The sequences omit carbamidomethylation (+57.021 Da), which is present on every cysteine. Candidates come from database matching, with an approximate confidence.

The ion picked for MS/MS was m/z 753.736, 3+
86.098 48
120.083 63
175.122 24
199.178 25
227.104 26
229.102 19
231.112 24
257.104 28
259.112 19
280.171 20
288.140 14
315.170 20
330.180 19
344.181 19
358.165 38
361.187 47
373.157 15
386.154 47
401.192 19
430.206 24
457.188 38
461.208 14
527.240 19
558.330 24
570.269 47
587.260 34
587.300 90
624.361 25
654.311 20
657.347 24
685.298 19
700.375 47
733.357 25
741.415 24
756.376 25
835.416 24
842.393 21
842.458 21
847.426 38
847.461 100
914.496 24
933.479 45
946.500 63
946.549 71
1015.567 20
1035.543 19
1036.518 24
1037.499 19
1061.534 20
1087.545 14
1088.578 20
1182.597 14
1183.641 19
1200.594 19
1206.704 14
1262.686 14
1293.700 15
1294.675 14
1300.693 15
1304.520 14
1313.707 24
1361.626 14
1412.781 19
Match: LLESSPEPLSFIVFIPEWR - 0.90
Modified residues: none; Elemental formula: C109H163N23O29; Calculated monoisotopic mass: 2258.1987 Da; Cleavages seen: 8 of 18; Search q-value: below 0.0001; Species: Homo sapiens; Measured neutral mass: 2258.186 Da
Fragment annotation:
86.098 48 Imm-L/I
120.083 63 Imm-F
175.122 24 y1
199.178 25 a2
227.104 26 ?
229.102 19 ?
231.112 24 ?
257.104 28 ?
259.112 19 ?
280.171 20 ?
288.140 14 ?
315.170 20 ?
330.180 19 ?
344.181 19 ?
358.165 38 ?
361.187 47 ?
373.157 15 ?
386.154 47 ?
401.192 19 ?
430.206 24 ?
457.188 38 ?
461.208 14 ?
527.240 19 ?
558.330 24 PLSFI internal
570.269 47 y4-NH3
587.260 34 ?
587.300 90 y4
624.361 25 ?
654.311 20 ?
657.347 24 ?
685.298 19 ?
700.375 47 y5
733.357 25 ?
741.415 24 ?
756.376 25 b7
835.416 24 b8-H2O
842.393 21 ?
842.458 21 ?
847.426 38 ?
847.461 100 y6
914.496 24 ?
933.479 45 ?
946.500 63 y7
946.549 71 ?
1015.567 20 ?
1035.543 19 b10-H2O
1036.518 24 ?
1037.499 19 ?
1061.534 20 ?
1087.545 14 ?
1088.578 20 ?
1182.597 14 b11-H2O
1183.641 19 ?
1200.594 19 b11
1206.704 14 ?
1262.686 14 ?
1293.700 15 y10
1294.675 14 ?
1300.693 15 ?
1304.520 14 ?
1313.707 24 b12
1361.626 14 ?
1412.781 19 b13

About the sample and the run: The sample material stems from Homo sapiens. Sample conditions: material: induced pluripotent stem cells; strain: 32R1-P32. Digestion protease: trypsin. The instrument used was TripleTOF 5600.